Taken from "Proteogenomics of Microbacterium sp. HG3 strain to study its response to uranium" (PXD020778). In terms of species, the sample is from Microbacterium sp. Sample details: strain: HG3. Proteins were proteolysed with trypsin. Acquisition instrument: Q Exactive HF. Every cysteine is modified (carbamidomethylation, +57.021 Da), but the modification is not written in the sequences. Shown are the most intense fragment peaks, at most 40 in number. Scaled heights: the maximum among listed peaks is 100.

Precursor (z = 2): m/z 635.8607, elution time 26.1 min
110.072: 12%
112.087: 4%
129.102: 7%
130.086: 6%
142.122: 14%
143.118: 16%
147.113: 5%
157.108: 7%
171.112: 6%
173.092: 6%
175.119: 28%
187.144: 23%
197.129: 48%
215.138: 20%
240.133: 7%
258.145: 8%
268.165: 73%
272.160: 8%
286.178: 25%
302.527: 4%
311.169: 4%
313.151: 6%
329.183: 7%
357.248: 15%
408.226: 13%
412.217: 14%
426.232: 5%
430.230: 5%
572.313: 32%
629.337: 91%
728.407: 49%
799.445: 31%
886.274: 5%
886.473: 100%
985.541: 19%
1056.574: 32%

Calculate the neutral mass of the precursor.
Neutral mass = 2 × (m/z − 1.00728) = 1269.707 Da.

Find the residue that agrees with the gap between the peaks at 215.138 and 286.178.
Taking the difference yields 71.040, in agreement with alanine (A), residue mass 71.037.

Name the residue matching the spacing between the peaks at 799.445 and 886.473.
That is a gap of 87.028, so it matches serine (S) (residue mass 87.032).

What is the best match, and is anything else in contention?
ITAVSAVGPTQAR
Est. probability: 0.99

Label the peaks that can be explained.
112.087 = immonium R-NH3; 143.118 = AV-CO internal; 157.108 = y1-H2O+; 171.112 = AV internal; 173.092 = TA internal; 175.119 = y1+; 187.144 = a2+; 197.129 = b2-H2O+; 215.138 = b2+; 240.133 = AVS-H2O internal; 258.145 = AVS internal; 268.165 = b3-H2O+; 272.160 = TAV internal; 286.178 = b3+; 329.183 = AVSA internal; 572.313 = y5+; 629.337 = y6+; 728.407 = y7+; 799.445 = y8+; 886.473 = y9+; 985.541 = y10+; 1056.574 = y11+

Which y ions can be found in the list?
y1, y5, y6, y7, y8, y9, y10 and y11.

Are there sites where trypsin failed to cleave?
None.

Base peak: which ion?
The peak at m/z 886.473 comes from y9+, that is, the last 9 residues (SAVGPTQAR), charge 1+.

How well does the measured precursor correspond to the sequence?
The expected m/z is 635.8593, making the error +2.2 ppm.